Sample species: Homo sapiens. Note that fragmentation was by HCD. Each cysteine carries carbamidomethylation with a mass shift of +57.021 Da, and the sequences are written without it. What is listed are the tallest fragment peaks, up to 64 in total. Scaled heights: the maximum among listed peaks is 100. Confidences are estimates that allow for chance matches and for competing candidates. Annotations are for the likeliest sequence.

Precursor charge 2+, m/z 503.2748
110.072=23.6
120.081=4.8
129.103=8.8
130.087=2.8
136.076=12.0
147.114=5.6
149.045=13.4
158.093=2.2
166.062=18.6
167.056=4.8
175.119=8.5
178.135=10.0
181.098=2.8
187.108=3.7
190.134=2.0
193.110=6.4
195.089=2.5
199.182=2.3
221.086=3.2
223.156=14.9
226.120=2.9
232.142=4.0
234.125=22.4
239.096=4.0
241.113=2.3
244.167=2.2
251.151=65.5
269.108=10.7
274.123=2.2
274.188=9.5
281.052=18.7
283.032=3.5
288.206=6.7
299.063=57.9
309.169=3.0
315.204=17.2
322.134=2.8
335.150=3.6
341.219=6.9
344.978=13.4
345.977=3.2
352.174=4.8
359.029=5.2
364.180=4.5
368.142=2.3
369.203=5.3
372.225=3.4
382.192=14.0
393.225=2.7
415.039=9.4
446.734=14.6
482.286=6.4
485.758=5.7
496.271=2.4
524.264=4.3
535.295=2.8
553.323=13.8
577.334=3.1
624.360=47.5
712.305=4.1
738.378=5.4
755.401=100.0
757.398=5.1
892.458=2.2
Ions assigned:
175.119,y1 +R
232.142,y2 +G
369.203,y3 +H
482.286,y4 +I
553.323,y5 +A
624.360,y6 +A
755.401,y7 +M
892.458,y8 +H
446.734,y8++
251.151,b2 +LH
382.192,b3 +M
524.264,b5 +AA
158.093,y1-NH3
352.174,y3-NH3
738.378,y7-NH3
364.180,b3-H2O
223.156,a2
496.271,a5
195.089,internal HG
241.113,internal HM-CO
269.108,internal HM
274.123,internal MAA
393.225,internal AAIH
110.072,imm H
Sequence: LHMAAIHGR [0.99]
Modified residues: none
Elemental formula: C43H72N16O10S
Monoisotopic mass: 1004.5338 Da
Mass error: +1.2 ppm
Precursor neutral mass: 1004.535 Da
Residues the ladder does not order: none